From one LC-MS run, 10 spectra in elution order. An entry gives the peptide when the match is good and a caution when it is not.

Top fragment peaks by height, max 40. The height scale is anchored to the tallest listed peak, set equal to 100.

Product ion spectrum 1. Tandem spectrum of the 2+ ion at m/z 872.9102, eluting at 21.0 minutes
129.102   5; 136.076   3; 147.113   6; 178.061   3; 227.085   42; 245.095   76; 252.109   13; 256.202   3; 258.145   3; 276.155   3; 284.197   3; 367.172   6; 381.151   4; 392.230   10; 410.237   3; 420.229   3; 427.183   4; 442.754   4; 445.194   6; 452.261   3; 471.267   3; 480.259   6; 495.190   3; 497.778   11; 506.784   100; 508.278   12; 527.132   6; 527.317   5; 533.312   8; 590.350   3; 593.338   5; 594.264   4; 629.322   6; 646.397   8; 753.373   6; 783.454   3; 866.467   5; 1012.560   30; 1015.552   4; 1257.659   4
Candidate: [+57.0215]-GHENVEAAQAEYIEK
Estimated probability: 25%
Other contenders: GH[+57.0215]ENVEAAQAEYIEK (15%)
The site of the modification is ambiguous.
Matched peaks (best match): 252.109 (b2); 147.113 (y1); 129.102 (y1-H2O); 381.151 (b3); 594.264 (b5); 258.145 (y2-H2O); 136.076 (immonium Y); 495.190 (b4); 276.155 (y2)

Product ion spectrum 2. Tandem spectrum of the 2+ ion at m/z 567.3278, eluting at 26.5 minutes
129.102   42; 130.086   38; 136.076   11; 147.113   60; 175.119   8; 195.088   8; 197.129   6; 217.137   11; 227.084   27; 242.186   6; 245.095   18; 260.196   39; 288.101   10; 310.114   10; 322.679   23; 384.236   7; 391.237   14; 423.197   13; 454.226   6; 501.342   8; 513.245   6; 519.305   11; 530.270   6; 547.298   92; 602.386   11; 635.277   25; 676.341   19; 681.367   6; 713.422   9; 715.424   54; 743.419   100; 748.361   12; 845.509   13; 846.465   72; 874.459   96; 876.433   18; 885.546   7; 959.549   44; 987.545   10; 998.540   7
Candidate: [+57.0215]-RIGYPVMIK
Estimated probability: 65%
Other contenders: -
Matched peaks: 743.419 (b6); 874.459 (b7); 547.298 (b4); 846.465 (a7); 147.113 (y1); 715.424 (a6); 959.549 (a8); 129.102 (y1-H2O); 260.196 (y2); 130.086 (y1-NH3); 322.679 (b5^2); 391.237 (y3); 519.305 (a4); 136.076 (immonium Y); 987.545 (b8); 384.236 (b3); 242.186 (y2-H2O); 530.270 (b4-NH3); 197.129 (internal PV)

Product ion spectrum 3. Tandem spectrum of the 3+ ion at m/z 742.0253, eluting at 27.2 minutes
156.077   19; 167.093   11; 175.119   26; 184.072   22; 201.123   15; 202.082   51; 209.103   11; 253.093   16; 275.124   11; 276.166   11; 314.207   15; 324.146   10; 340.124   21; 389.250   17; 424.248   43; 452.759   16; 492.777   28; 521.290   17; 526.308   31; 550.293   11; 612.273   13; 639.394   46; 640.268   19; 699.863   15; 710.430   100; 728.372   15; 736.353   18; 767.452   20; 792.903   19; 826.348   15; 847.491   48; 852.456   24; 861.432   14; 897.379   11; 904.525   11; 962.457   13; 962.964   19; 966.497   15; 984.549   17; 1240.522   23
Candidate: [+57.0215]-SGVSDHWALDDHHALHLTR
Estimated probability: 75%
Other contenders: -
Matched peaks: 710.430 (y6); 202.082 (b2); 847.491 (y7); 639.394 (y5); 424.248 (y7^2); 526.308 (y4); 492.777 (y8^2); 175.119 (y1); 1240.522 (b11); 184.072 (b2-H2O); 340.124 (internal SDH); 640.268 (b6); 962.964 (y16^2 isotope); 792.903 (y13^2); 736.353 (prec-NH3^3); 389.250 (y3); 984.549 (y8); 253.093 (internal DH); 699.863 (y12^2); 826.348 (b7); 861.432 (y14^2); 962.457 (y16^2); 612.273 (a6); 550.293 (y9^2); 209.103 (internal HA); 276.166 (y2); 897.379 (b8); 275.124 (internal HH); 324.146 (internal HW)

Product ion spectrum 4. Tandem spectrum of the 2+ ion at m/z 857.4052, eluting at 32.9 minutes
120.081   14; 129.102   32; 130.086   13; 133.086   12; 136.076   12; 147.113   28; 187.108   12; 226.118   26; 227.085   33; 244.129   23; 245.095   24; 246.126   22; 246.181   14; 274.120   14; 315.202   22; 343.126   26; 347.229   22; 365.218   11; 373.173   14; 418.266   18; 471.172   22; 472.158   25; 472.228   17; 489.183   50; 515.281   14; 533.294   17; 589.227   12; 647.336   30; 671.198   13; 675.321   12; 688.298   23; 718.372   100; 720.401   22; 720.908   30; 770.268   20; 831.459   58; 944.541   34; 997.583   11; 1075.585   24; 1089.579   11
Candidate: VSGVEC[+47.9847]M[+15.9949]IIANDATVK
Estimated probability: 85%
Other contenders: -
Matched peaks: 718.372 (y7); 831.459 (y8); 944.541 (y9); 129.102 (y1-H2O); 647.336 (y6); 147.113 (y1); 226.118 (b3-H2O); 244.129 (b3); 347.229 (y3); 770.268 (b7); 418.266 (y4); 533.294 (y5); 515.281 (y5-H2O); 246.181 (y2); 373.173 (internal SGVE); 130.086 (y1-NH3); 187.108 (b2)

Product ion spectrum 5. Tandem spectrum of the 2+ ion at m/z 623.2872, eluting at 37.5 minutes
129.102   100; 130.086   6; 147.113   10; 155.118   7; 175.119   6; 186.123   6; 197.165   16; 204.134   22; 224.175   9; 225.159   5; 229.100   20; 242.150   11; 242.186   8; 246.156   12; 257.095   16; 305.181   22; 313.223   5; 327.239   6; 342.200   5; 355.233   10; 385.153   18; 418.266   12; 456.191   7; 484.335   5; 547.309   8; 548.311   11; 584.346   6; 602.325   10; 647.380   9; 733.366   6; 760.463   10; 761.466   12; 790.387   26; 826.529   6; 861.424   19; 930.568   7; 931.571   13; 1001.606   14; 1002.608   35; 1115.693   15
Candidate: C[+57.0215]LQ[-17.0265]AGMNLEAR
Estimated probability: 50%
Other contenders: -
Matched peaks: 790.387 (y7); 861.424 (y8); 385.153 (b3); 246.156 (y2); 602.325 (y5); 456.191 (b4); 733.366 (y6); 175.119 (y1)

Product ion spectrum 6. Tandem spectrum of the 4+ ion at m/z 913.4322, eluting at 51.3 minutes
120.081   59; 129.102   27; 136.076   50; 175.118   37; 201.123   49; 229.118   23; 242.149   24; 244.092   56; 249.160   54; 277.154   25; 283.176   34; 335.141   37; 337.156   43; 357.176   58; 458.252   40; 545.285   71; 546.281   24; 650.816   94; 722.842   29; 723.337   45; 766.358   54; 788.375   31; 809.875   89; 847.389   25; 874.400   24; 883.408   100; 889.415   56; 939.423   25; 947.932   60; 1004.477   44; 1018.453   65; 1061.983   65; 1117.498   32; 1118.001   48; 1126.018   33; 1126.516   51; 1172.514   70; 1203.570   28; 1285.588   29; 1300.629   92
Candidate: LYTTDQSTFDILQDLEFSSGSPGKETNESPWR picked at isotope +2
Estimated probability: 99%
Other contenders: -
Matched peaks: 883.408 (y16^2); 650.816 (y11^2); 1300.629 (y11); 809.875 (y15^2); 545.285 (y4); 1172.514 (b10); 1018.453 (y8); 1061.983 (y19^2); 947.932 (y17^2); 120.081 (immonium F); 357.176 (internal LQD); 889.415 (y7); 244.092 (internal DQ); 249.160 (a2); 766.358 (y14^2); 1126.516 (y20^2 isotope); 136.076 (immonium Y); 201.123 (internal DI-CO); 1118.001 (y20-NH3^2 isotope); 723.337 (y13^2 isotope); 1004.477 (y18^2); 458.252 (y3); 175.118 (y1); 283.176 (internal PGK); 1126.018 (y20^2); 1117.498 (y20-NH3^2); 788.375 (y6); 722.842 (y13^2); 1285.588 (b11); 1203.570 (y10); 277.154 (b2); 939.423 (y17-NH3^2); 874.400 (y16-H2O^2); 242.149 (internal LQ); 229.118 (internal DI)

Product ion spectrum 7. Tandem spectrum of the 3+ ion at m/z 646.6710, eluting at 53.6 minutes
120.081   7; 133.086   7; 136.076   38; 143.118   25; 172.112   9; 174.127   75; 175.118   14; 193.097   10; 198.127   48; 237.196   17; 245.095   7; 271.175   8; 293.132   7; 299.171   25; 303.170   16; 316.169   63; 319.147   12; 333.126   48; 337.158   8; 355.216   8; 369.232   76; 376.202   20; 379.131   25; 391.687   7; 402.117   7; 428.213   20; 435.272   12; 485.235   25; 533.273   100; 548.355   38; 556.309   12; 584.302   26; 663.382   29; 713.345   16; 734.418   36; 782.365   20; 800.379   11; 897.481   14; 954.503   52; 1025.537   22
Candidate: [+57.0215]-IQEGVESLAGYADIFLR
Estimated probability: 75%
Other contenders: -
Matched peaks: 954.503 (y8); 136.076 (immonium Y); 548.355 (y4); 734.418 (y6); 663.382 (y5); 584.302 (b5); 143.118 (a1); 299.171 (b2); 485.235 (b4); 1025.537 (y9); 782.365 (b7-H2O); 428.213 (b3); 713.345 (b6); 897.481 (y7); 175.118 (y1); 435.272 (y3); 556.309 (a5); 800.379 (b7); 271.175 (a2); 120.081 (immonium F)

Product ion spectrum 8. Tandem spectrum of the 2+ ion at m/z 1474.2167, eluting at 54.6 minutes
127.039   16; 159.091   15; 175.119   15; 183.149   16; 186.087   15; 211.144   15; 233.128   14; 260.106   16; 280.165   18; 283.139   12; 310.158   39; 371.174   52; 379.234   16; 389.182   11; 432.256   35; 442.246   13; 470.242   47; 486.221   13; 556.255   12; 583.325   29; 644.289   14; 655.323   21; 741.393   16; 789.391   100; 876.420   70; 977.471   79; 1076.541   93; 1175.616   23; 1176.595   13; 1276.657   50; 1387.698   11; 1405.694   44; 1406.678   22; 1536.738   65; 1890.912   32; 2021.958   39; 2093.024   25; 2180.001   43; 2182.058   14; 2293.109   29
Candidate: GQPLC[+57.0215]VLSAMK[+226.0776]METVVTSPMEGTVR
Estimated probability: 90%
Other contenders: -
Matched peaks: 789.391 (y7); 1076.541 (y10); 977.471 (y9); 876.420 (y8); 1536.738 (y14); 371.174 (internal PLC[+57.0215]); 1276.657 (y12); 470.242 (internal PLC[+57.0215]V); 1405.694 (y13); 2180.001 (y18); 2021.958 (y16); 432.256 (y4); 1890.912 (y15); 583.325 (internal PLC[+57.0215]VL); 2293.109 (y19); 1175.616 (y11); 655.323 (b6); 260.106 (internal C[+57.0215]V); 183.149 (internal PL-CO); 211.144 (internal PL); 186.087 (b2); 175.119 (y1); 644.289 (internal SAMK[+226.0776]); 486.221 (internal MK[+226.0776]); 283.139 (b3); 556.255 (b5); 1387.698 (y13-H2O)

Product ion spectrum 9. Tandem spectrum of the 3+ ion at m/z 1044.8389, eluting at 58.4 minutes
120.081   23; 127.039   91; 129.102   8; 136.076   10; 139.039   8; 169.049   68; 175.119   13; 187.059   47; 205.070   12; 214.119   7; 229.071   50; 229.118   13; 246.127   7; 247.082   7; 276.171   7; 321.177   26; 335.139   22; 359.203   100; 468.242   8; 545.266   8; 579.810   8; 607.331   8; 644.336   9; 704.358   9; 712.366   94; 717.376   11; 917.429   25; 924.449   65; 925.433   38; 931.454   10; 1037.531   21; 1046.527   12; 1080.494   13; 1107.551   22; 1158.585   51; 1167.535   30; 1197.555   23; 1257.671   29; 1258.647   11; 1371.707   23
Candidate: VFH[+57.0215]YVLDNLVNVMNGYC[+57.0215]LPDPFFSSK
Estimated probability: 25%
Other contenders: -
Matched peaks: 712.366 (y6); 924.449 (y8); 1158.585 (b9); 1257.671 (b10); 321.177 (y3); 1197.555 (y10); 120.081 (immonium F); 1371.707 (b11); 1037.531 (y9); 136.076 (immonium Y); 931.454 (b7); 579.810 (b9^2); 468.242 (y4); 129.102 (y1-H2O)

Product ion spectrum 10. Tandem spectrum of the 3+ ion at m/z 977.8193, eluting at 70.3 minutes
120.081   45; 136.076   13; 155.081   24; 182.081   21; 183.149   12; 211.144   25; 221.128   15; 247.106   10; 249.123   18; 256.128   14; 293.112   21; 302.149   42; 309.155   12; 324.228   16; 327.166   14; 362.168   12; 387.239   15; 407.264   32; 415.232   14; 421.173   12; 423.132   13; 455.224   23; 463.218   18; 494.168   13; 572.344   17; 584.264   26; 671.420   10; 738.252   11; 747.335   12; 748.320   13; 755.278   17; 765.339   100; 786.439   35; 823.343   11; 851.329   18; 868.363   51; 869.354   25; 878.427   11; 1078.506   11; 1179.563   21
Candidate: FC[+57.0215]DAFNIPLITFVDVPGFLPGTAQEY
Estimated probability: 90%
Other contenders: -
Matched peaks: 765.339 (y7); 868.363 (b7); 120.081 (immonium F); 302.149 (internal PGF); 584.264 (internal PGTAQE); 211.144 (internal IP); 155.081 (internal PG); 455.224 (internal PGTAQ); 182.081 (y1); 293.112 (y2-H2O); 1179.563 (y11); 851.329 (b7-NH3); 463.218 (internal TFVD); 249.123 (internal TF); 572.344 (internal PLITF); 755.278 (b6); 324.228 (internal IPL); 221.128 (internal TF-CO); 256.128 (internal PGT); 327.166 (internal PGTA); 415.232 (internal PGFL); 494.168 (b4); 136.076 (immonium Y); 423.132 (b3); 748.320 (y7-NH3); 183.149 (internal IP-CO); 421.173 (y3-H2O); 362.168 (internal FVD); 747.335 (y7-H2O); 1078.506 (b9); 878.427 (y8); 738.252 (b6-NH3)

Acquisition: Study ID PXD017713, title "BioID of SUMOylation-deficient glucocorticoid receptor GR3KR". The sample was sourced from Homo sapiens. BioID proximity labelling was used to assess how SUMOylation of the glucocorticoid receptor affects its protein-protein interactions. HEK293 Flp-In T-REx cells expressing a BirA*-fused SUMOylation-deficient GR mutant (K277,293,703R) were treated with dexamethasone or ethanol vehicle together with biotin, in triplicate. Sample details: strain: Flp-In 293 T-REx; material: cells; genotype: BirA*-GR3KR SUMOylation-deficient glucocorticoid receptor (K277,293,703R), tetracycline-inducible; treatment: vehicle (ethanol); time: 6 h; extract: Strep-Tactin biotin pull-down. Protein cleavage by trypsin. Spectra from LTQ Orbitrap Elite, fragmentation method HCD.